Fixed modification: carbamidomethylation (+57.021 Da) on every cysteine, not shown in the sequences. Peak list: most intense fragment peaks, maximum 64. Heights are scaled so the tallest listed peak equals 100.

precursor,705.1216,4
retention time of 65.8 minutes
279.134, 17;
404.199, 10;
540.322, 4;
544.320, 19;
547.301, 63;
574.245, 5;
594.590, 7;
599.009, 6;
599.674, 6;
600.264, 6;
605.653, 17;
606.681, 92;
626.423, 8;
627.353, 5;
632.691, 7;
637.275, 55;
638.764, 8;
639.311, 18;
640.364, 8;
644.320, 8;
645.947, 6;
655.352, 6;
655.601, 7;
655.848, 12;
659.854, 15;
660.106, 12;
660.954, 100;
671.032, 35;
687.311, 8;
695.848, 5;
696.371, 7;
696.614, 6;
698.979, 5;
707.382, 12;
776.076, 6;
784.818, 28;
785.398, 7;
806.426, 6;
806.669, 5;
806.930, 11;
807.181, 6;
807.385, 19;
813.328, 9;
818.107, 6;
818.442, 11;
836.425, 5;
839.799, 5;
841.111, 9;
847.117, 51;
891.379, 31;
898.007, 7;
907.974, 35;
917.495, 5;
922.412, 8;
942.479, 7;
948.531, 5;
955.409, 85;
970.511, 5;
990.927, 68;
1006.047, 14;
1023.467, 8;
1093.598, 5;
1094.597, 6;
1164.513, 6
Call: RDLLVGKDDLTKAAANITDPTDKSPY
Confidence: weak, 60%
Annotation: y2 (279.13), y7 (807.39), y7++ (404.20), y8 (922.41), y9 (1023.47), b17++ (898.01), b17+++ (599.01), b18++ (948.53), b18+++ (632.69), b19++ (1006.05), b19+++ (671.03), b23+++ (818.11), b24+++ (847.12), b23+++ isotope (818.44)

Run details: Sample source (organism): Chlamydomonas reinhardtii. Sample details: run type: fraction series; strain: UTEX 90; material: whole-cell native extract; treatment: DSSO crosslinking (0.5 mM, 1 hour); extract: size exclusion chromatography fraction of native extract; fraction: SEC fraction 14. Cleavage enzyme: chymotrypsin. The fragmentation method was CID, and the measurements were made on Orbitrap Fusion Lumos.